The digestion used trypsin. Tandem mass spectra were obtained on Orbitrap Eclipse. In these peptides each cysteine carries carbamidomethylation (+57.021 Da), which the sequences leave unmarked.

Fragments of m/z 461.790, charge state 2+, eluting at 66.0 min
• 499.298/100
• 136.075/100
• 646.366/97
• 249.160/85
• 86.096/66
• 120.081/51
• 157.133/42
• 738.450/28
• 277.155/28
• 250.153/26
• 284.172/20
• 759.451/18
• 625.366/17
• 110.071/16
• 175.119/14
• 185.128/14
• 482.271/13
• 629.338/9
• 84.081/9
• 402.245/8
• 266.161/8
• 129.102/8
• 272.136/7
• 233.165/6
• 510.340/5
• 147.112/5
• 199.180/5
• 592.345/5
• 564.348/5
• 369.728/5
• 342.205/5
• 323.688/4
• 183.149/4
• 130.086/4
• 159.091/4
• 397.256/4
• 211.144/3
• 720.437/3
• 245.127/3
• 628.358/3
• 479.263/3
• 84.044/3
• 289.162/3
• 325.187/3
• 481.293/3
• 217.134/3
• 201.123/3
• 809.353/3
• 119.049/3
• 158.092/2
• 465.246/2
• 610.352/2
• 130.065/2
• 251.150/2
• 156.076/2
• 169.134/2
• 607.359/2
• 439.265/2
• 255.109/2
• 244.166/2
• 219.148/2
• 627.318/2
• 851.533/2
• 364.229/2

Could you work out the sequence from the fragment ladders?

Precursor at m/z 461.790 and 2+, hence neutral mass 921.565 Da.

y ladder, read from the C-terminal end, beginning with water plus a proton (19.018):
y1 147.112: +128.094 = K
y2 284.172: +137.060 = H
y3 397.256: +113.084 = L/I
y4 510.340: +113.084 = L/I
y5 625.366: +115.026 = D
y6 738.450: +113.084 = L/I
y7 851.533: +113.083 = L/I
Remaining mass between the last y ion and MH+: 71.04 = A

matched_peptide = ALLDLLHK; calculated_mass = 921.565 Da. The ladders do not distinguish L from I.

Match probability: 99%
What each peak is: 84.08: imm(K-NH3), 86.10: imm(L/I), 110.07: imm(H), 129.10: y1-H2O, 130.09: y1-NH3, 147.11: y1, 157.13: a2, 185.13: b2, 266.16: y2-H2O, 284.17: y2, 342.21: int. LLD, 369.73: y6^2, 397.26: y3, 479.26: int. DLLH, 510.34: y4, 607.36: y5-H2O, 625.37: y5, 720.44: y6-H2O, 738.45: y6, 851.53: y7
Probable co-eluting peptide: YLFPLNR, 2+, precursor 461.76. Ions: 175.12: y1, 277.16: b2, 289.16: y2, 402.25: y3, 499.30: y4, 646.37: y5, 759.45: y6